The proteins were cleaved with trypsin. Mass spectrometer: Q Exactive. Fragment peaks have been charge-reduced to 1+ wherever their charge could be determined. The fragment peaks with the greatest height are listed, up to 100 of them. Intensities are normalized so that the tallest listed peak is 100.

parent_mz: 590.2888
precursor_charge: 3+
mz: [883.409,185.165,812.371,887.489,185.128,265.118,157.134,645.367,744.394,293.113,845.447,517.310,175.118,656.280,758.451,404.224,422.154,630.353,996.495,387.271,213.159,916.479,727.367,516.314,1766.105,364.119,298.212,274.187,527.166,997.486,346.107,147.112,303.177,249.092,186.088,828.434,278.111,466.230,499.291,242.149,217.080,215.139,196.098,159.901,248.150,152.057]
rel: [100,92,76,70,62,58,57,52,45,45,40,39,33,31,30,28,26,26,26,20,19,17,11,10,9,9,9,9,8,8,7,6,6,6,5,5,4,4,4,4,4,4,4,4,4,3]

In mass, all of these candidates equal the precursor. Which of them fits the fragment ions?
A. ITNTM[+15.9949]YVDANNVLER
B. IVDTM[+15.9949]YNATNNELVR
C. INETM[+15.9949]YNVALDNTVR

Final answer: B, IVDTM[+15.9949]YNATNNELVR. Matched ions (b and y): 5 for A, 9 for B and 3 for C.

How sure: almost certain
Fragment matches: 175.118 is y1 | 185.165 is a2 | 213.159 is b2 | 274.187 is y2 | 346.107 is int. DTM[+15.9949]-H2O | 364.119 is int. DTM[+15.9949] | 387.271 is y3 | 499.291 is y4-NH3 | 516.314 is y4 | 630.353 is y5 | 727.367 is y6-NH3 | 744.394 is y6 | 845.447 is y7 | 916.479 is y8